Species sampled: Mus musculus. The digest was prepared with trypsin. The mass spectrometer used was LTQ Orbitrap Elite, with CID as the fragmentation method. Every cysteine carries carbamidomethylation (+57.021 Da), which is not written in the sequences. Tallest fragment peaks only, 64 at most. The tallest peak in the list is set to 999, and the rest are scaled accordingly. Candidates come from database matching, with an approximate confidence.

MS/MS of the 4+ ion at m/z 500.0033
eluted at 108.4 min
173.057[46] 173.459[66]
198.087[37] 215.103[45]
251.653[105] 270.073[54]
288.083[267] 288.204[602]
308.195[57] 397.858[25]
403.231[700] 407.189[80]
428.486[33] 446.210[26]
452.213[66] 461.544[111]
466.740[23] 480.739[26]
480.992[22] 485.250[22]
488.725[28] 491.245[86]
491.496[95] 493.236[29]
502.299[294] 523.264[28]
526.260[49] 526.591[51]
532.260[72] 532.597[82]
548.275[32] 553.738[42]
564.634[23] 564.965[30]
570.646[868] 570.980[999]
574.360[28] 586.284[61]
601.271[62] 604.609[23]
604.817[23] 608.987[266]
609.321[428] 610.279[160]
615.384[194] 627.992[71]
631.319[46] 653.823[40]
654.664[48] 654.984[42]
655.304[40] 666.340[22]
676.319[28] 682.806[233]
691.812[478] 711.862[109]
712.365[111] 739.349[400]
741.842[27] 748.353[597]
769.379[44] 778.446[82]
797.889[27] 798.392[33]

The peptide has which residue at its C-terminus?
The residue is arginine (R).

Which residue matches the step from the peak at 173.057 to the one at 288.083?
The gap equals 115.026 and corresponds to aspartate (D), which has a residue mass of 115.027.

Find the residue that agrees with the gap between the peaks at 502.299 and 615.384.
Gap of 113.085 observed, consistent with residue mass 113.084 for leucine or isoleucine (L/I).

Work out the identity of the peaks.
288.204 (y2), 403.231 (y3), 502.299 (y4), 251.653 (y4(2+)), 615.384 (y5), 308.195 (y5(2+)), 778.446 (y6), 570.646 (y14(3+)), 608.987 (y15(3+)), 627.992 (y16(3+)), 173.057 (b2), 288.083 (b3), 553.738 (b10(2+)), 610.279 (b11(2+)), 407.189 (b11(3+)), 691.812 (b12(2+)), 461.544 (b12(3+)), 748.353 (b13(2+)), 797.889 (b14(2+)), 532.260 (b14(3+)), 270.073 (b3-18), 601.271 (b11-18(2+)), 682.806 (b12-18(2+)), 739.349 (b13-18(2+)), 666.340 (prec(3+)), 215.103 (internal VD), 532.597 (b14(3+) isotope), 570.980 (y14(3+) isotope), 609.321 (y15(3+) isotope), 798.392 (b14(2+) isotope)

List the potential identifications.
- DGDPAFHTHQLYLVDLR 99%

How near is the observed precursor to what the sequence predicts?
The mass error is +1.9 ppm, as the calculated m/z is 500.0023.

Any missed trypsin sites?
No.

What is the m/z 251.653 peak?
What appears at m/z 251.653 is y4(2+), namely the last 4 residues (VDLR), charge 2+.